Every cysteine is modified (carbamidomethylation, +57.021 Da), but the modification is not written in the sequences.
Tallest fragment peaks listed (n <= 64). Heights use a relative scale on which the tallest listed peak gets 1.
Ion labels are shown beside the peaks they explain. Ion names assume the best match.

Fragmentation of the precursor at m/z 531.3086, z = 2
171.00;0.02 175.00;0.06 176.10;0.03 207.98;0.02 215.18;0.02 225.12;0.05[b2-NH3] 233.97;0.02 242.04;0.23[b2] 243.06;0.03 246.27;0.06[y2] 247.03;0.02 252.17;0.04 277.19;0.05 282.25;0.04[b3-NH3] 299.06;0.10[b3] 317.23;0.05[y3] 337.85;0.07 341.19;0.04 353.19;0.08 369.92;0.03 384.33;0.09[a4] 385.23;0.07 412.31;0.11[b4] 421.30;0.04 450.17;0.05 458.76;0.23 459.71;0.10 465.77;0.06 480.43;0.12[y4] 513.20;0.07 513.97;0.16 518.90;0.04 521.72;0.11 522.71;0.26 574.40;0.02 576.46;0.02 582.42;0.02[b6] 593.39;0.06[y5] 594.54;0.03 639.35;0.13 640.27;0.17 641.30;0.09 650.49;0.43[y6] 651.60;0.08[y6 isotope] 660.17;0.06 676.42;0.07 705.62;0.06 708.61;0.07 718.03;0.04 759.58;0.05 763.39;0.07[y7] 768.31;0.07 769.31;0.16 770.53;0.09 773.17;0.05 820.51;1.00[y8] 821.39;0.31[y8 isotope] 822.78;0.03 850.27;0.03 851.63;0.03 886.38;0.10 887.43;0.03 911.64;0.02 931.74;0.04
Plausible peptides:
  IQGLGLYAAR: 99%
Modifications: none | Chemical formula: C48H80N14O13 | Calculated mass: 1060.6029 Da | Error: -0.3 ppm | Explained intensity: 47% | Bond coverage: 7 of 9 | Neutral mass: 1060.603 Da | Order not shown by the fragments: I1-Q2, A9-R10

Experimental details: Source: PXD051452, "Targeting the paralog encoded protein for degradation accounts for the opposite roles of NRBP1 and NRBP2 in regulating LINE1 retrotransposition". The sample was prepared from Homo sapiens. Recorded for this sample: strain: MCF-7; material: cells; extract: immunoprecipitate, in-gel trypsin digest. The protease here was trypsin. MS2 resolution: low (0.5 m/z tolerance).